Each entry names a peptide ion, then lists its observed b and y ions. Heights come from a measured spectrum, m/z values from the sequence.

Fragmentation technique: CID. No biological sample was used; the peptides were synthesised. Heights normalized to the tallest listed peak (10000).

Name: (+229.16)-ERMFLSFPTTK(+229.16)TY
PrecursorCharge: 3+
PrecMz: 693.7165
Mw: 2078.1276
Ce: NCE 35
masses: [258.161, 283.129, 320.697, 323.681, 359.213, 371.221, 397.215, 453.757, 470.271, 497.273, 515.314, 543.805, 570.807, 587.321, 619.334, 640.387, 643.863, 646.354, 669.858, 720.381, 741.434, 782.918, 793.423, 842.482, 860.968, 899.010, 906.507, 939.535, 949.534, 993.539, 1086.603, 1140.607, 1173.635, 1286.719]
heights: [400, 300, 300, 300, 300, 500, 600, 800, 3000, 2800, 200, 500, 4800, 200, 2400, 2300, 400, 200, 1500, 500, 3201, 200, 300, 3301, 900, 1000, 900, 10000, 300, 2000, 800, 3501, 400, 100]
annotation: ["b2^2+", "y2", "y3^2+", "b3^2+", "b1", "y4^2+", "b4^2+", "b5^2+", "y6^2+", "b6^2+", "b2", "y7^2+", "b7^2+", "y8^2+", "b8^2+", "y3", "y9^2+", "b3", "b9^2+", "b10^2+", "y4", "y11^2+", "b4", "y5", "y12^2+", "b11^2+", "b5", "y6", "b12^2+", "b6", "y7", "b7", "y8", "y9"]

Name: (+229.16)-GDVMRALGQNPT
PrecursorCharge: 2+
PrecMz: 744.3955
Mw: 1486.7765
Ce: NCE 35
masses: [217.118, 287.192, 331.161, 402.219, 430.237, 486.779, 501.287, 515.289, 579.319, 601.303, 629.325, 632.328, 636.340, 684.866, 700.362, 788.429, 856.464, 859.466, 972.550, 987.504, 1029.571, 1086.572, 1157.630, 1201.599, 1271.673]
heights: [200, 200, 200, 3000, 300, 400, 600, 300, 2200, 200, 400, 600, 10000, 3899, 300, 500, 300, 400, 800, 600, 400, 2800, 900, 200, 1600]
annotation: ["y2", "b1", "y3", "b2", "b6^2+", "b7^2+", "b3", "b8^2+", "b9^2+", "y11^2+", "y6", "b4", "b10^2+", "b11^2+", "y7", "b5", "y8", "b6", "b7", "y9", "b8", "y10", "b9", "y11", "b10"]

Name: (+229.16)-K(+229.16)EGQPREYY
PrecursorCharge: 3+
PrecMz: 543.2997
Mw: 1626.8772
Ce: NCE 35
masses: [182.081, 294.218, 345.145, 358.739, 387.250, 451.279, 474.187, 499.805, 577.856, 587.428, 642.377, 716.471, 723.909, 727.341, 773.492, 855.400, 901.551, 912.421, 1041.464]
heights: [1250, 1250, 8750, 6499, 1750, 8999, 2000, 1000, 1250, 750, 10000, 1000, 1500, 7002, 250, 500, 500, 3000, 1000]
annotation: ["y1", "b1^2+", "y2", "b2^2+", "b3^2+", "b4^2+", "y3", "b5^2+", "b6^2+", "b1", "b7^2+", "b2", "b8^2+", "y5", "b3", "y6", "b4", "y7", "y8"]

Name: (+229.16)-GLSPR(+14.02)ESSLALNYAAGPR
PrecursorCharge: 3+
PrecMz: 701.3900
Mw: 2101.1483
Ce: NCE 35
masses: [272.172, 287.192, 329.193, 374.690, 377.742, 400.230, 400.276, 442.264, 466.751, 471.267, 485.780, 487.308, 523.293, 529.296, 566.809, 584.361, 585.838, 610.325, 621.356, 634.331, 674.846, 677.898, 734.920, 748.374, 759.905, 808.431, 816.451, 851.970, 861.458, 883.520, 887.488, 908.489, 915.999, 932.495, 964.526, 970.552, 1045.579, 1132.611, 1170.668, 1219.643, 1241.705, 1348.686, 1354.789, 1468.832]
heights: [300, 1100, 600, 200, 1400, 1200, 1801, 900, 200, 2400, 600, 5498, 200, 1000, 200, 200, 1200, 200, 4800, 2400, 1200, 4099, 10000, 4299, 200, 1500, 7202, 9102, 3501, 200, 7100, 10000, 300, 3301, 2900, 700, 1000, 500, 300, 1000, 500, 800, 400, 200]
annotation: ["y2", "b1", "y3", "y7^2+", "b5^2+", "y4", "b2", "b6^2+", "y9^2+", "y5", "b7^2+", "b3", "y10^2+", "b8^2+", "y11^2+", "b4", "b9^2+", "y12^2+", "b10^2+", "y6", "y13^2+", "b11^2+", "b12^2+", "y7", "y14^2+", "y15^2+", "b13^2+", "b14^2+", "y8", "b6", "b15^2+", "y17^2+", "b16^2+", "y9", "b17^2+", "b7", "y10", "y11", "b9", "y12", "b10", "y13", "b11", "b12"]

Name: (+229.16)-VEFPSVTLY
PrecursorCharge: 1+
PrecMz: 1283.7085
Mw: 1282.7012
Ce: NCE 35
masses: [458.281, 605.350, 679.366, 702.402, 789.434, 826.435, 888.503, 955.477, 989.551, 1102.635]
heights: [4600, 8501, 900, 900, 3799, 900, 8101, 200, 7900, 10000]
annotation: ["b2", "b3", "y6", "b4", "b5", "y7", "b6", "y8", "b7", "b8"]

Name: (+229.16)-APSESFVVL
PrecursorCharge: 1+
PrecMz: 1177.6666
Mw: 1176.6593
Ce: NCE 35
masses: [485.292, 614.335, 701.367, 848.435, 877.467, 947.504, 1046.572]
heights: [200, 1200, 1300, 4500, 1000, 9399, 10000]
annotation: ["b3", "b4", "b5", "b6", "y8", "b7", "b8"]